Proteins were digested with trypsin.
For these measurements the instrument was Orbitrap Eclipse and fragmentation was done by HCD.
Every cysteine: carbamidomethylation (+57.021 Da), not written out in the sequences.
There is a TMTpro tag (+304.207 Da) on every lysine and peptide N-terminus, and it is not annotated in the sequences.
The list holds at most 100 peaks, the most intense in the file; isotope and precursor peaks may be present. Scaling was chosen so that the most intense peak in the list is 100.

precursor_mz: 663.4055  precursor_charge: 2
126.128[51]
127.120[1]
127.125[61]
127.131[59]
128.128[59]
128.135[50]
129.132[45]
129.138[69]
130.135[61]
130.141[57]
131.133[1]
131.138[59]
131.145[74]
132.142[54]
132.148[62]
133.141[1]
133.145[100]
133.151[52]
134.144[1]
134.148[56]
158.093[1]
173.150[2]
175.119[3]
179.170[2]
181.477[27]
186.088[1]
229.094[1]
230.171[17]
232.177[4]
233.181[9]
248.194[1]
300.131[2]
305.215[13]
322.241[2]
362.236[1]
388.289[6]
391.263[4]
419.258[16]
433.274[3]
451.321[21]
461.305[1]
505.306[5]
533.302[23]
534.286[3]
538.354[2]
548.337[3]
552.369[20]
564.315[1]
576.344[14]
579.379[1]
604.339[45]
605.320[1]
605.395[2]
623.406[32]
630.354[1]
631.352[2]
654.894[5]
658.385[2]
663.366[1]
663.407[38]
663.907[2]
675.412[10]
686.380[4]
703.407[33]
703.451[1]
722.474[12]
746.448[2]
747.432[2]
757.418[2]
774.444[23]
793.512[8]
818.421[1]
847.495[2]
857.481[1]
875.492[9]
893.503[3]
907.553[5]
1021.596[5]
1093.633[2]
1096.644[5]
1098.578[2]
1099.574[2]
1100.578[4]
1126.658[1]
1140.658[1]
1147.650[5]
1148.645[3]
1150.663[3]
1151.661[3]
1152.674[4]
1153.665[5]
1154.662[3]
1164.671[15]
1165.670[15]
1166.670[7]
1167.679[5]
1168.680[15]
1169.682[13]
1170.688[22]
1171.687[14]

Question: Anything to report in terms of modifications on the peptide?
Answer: Negative.

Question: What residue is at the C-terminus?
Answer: K, lysine.

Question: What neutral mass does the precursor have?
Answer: 1324.796 Da [(m/z − 1.00728) × 2].

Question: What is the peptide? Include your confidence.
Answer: NNAVATK (secure, 99%)

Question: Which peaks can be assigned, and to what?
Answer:
y1	451.321
y2	552.369
y3	623.406
y4	722.474
y5	793.512
y6	907.553
b1	419.258
b2	533.302
b3	604.339
b4	703.407
b5	774.444
b6	875.492
y3-18	605.395
b4-17	686.380
b5-17	757.418
b6-18	857.481
a1	391.263
a2	505.306
a3	576.344
a4	675.412
a5	746.448
a6	847.495
p-17(2+)	654.894
p(2+)	663.407
int. NA-28	158.093
int. NA	186.088
tag ion	305.215
tag reporter	126.128
tag reporter	127.120
tag reporter	127.125
tag reporter	127.131
tag reporter	128.128
tag reporter	128.135
tag reporter	129.132
tag reporter	129.138
tag reporter	130.135
tag reporter	130.141
tag reporter	131.133
tag reporter	131.138
tag reporter	131.145
tag reporter	132.142
tag reporter	132.148
tag reporter	133.141
tag reporter	133.145
tag reporter	133.151
tag reporter	134.144
tag reporter	134.148
p(2+)+i	663.907

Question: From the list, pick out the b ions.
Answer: b1, b2, b3, b4, b5 and b6.